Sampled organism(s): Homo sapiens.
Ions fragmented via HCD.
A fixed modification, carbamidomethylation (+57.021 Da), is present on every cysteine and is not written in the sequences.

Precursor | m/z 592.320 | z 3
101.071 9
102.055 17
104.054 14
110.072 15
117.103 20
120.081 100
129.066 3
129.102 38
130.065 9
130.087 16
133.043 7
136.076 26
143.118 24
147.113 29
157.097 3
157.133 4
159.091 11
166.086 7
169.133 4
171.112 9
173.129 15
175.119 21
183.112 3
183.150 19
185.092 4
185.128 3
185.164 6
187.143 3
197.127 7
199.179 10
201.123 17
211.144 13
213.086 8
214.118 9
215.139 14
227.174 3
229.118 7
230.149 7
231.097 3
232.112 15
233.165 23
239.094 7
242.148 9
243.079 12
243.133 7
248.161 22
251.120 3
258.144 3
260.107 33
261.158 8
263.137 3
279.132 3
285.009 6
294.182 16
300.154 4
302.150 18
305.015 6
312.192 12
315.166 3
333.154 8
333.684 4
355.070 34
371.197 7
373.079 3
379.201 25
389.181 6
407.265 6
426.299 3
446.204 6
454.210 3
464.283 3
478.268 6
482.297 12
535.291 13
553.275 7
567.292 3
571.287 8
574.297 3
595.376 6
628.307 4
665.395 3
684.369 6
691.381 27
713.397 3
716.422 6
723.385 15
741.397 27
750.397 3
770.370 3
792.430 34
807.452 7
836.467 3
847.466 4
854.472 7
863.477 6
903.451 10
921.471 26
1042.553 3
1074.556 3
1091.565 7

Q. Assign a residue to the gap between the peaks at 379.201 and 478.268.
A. The gap comes to 99.067. The residue that fits is valine (V), residue mass 99.068.

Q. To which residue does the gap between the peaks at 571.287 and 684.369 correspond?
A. Peak-to-peak difference 113.082; matches leucine or isoleucine (L/I), residue mass 113.084.

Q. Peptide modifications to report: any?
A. No modification to report.

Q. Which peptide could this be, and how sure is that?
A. VCPLTLGIETVGGVMTK [firm, 99%]

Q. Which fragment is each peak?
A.
102.055  Imm-E
104.054  Imm-M
129.102  y1-H2O+
130.087  y1-NH3+
133.043  Imm-C(cam)
147.113  y1+
214.118  internal-VGG
230.149  y2-H2O+
232.112  a2+
248.161  y2+
258.144  internal-TVG
260.107  b2+
294.182  internal-PLT-H2O
300.154  internal-GIE
312.192  internal-PLT
315.166  internal-TVGG
379.201  y3+
478.268  y4+
482.297  internal-PLTLG
535.291  y5+
553.275  b5-H2O+
571.287  b5+
574.297  y6-H2O+
684.369  b6+
691.381  y7+
713.397  a7+
723.385  b7-H2O+
741.397  b7+
792.430  y8+
836.467  b8-H2O+
921.471  y9+
1074.556  y11-NH3+

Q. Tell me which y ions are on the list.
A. y1, y2, y3, y4, y5, y7, y8 and y9.